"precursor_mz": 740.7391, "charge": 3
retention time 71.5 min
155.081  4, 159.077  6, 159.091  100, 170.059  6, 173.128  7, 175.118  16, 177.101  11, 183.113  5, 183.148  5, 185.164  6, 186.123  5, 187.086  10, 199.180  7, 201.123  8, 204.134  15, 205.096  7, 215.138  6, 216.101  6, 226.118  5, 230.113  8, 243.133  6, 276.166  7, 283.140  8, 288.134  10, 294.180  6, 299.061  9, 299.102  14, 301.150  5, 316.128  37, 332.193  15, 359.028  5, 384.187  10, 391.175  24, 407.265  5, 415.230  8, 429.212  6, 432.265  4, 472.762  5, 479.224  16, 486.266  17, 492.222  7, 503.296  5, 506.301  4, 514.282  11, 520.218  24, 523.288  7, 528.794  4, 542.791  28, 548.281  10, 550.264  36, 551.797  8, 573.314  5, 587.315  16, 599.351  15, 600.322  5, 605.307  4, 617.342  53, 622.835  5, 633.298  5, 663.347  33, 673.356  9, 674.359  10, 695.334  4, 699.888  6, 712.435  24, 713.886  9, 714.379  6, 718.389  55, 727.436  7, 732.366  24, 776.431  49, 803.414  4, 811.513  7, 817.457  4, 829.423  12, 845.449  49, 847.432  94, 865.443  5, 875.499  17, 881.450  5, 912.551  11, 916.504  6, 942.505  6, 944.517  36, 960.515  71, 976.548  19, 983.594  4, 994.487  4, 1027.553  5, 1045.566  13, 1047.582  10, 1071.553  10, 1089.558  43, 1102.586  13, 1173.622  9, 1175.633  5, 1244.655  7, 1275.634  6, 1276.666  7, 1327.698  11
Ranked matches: {"KGVFAGGDIVTGAATVILAM[Oxidation]GAGK": "almost certain"}
Mods: oxidation on M20
Elemental formula: C98H166N26O30S
Calculated mass: 2219.1984 Da
Precursor mass error: -1.3 ppm
Intensity explained: 46%
Bond coverage: 17 of 23
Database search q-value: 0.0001
Neutral mass: 2219.195 Da
Stretches of unproven order: K1-G2, V3-A5, G21-A22, G23-K24
Fragment ions: TG internal (159.077), VT-CO internal (173.128), VT-H2O internal (183.113), b2 (186.123), VT internal (201.123), y2 (204.134), TGA internal (230.113), TGAA internal (301.150), y4 (332.193), b4-NH3 (415.230), b10 2+ (472.762), y5 (479.224), b5-NH3 (486.266), b5 (503.296), b11-H2O 2+ (514.282), b11 2+ (523.288), b12-H2O 2+ (542.791), y6 (550.264), b12 2+ (551.797), b13 2+ (587.315), y7-CH4SO (599.351), b7 (617.342), b14 2+ (622.835), y7 (663.347), b15 2+ (673.356), y8-CH4SO (712.435), b16-H2O 2+ (713.886), b16-NH3 2+ (714.379), b8 (732.366), y8 (776.431), a9 (817.457), b9 (845.449), y9 (875.499), y10-CH4SO (912.551), b10 (944.517), y10 (976.548), b11-H2O (1027.553), b11 (1045.566), y11 (1047.582), b12 (1102.586), b13 (1173.622), y13 (1175.633), b14 (1244.655), b15-H2O (1327.698)

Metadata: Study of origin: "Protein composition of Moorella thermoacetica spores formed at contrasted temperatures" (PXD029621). Source species: Moorella thermoacetica ATCC 39073. Sample details: strain: ATCC 39073; material: spores; treatment: sporulation at 55 °C; medium: meat liver agar; extract: total spore protein extract. The digestion used trypsin. Data were collected with HCD fragmentation on Exactive Plus.